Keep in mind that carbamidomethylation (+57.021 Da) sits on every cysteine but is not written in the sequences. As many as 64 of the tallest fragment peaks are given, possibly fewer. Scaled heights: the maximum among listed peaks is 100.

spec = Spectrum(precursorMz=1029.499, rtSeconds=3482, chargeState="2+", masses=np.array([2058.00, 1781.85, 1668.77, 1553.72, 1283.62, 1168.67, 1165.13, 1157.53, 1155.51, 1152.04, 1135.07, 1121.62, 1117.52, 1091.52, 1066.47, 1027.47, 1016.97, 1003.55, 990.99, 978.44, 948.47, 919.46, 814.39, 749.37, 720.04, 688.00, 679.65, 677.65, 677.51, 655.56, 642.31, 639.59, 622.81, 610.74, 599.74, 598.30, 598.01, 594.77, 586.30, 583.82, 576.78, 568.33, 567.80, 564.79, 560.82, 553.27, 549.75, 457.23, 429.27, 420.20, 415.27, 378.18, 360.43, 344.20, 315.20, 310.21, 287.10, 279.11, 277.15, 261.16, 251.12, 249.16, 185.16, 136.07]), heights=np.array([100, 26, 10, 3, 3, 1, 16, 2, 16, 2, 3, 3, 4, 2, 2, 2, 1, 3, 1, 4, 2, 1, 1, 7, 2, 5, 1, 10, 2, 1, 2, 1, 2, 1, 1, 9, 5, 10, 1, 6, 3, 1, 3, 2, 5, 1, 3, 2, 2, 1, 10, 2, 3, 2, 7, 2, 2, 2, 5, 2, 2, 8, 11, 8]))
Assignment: YLIDNGVKPEDFNSFGSR 90%
Modifications: none
Theoretical neutral mass: 2056.9854 Da
Intensity explained: 51%
Peak identities:
553.27: y_5
814.39: y_7 +FN
1155.51: y_10 +PED
1283.62: y_11 +K
642.31: y_11^2
1553.72: y_14 +NGV
1668.77: y_15 +D
1781.85: y_16 +I
277.15: b_2 +YL
622.81: b_11^2
249.16: a_2
2058.00: p
136.07: immonium Y

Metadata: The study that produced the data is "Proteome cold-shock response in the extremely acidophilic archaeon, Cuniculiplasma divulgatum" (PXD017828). Species of origin: Cuniculiplasma divulgatum. Cells bead-beaten in ammonium bicarbonate with protease inhibitors; RapiGest denaturation, DTT/iodoacetamide, overnight trypsin digestion; glycophosphorylase B standard spiked; nanoACQUITY UPLC with SYNAPT G2-Si label-free quantification. Recorded for this sample: strain: S5 (JCM 30642T); material: cells; medium: modified DSMZ medium 88. Proteins were proteolysed with trypsin.